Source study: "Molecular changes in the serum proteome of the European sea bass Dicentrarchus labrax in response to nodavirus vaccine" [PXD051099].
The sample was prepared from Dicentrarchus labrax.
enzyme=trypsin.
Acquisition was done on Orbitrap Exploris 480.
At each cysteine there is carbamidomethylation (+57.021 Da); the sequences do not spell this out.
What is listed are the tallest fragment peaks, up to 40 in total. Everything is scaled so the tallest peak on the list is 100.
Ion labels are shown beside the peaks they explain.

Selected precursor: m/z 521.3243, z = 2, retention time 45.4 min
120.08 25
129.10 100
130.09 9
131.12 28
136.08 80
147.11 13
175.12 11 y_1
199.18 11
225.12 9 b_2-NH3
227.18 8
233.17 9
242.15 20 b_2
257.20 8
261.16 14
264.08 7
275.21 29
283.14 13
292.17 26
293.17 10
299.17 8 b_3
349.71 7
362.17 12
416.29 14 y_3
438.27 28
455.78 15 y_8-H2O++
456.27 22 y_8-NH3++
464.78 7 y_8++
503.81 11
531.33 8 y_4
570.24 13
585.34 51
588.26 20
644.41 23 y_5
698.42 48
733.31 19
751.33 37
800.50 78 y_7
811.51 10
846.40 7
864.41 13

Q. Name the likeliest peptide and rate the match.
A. LQGVLDKIR (99%)

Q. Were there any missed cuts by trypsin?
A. Number missed: 1, directly after K7.

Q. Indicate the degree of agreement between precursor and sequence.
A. The error is -0.2 ppm, given a calculated m/z of 521.3244.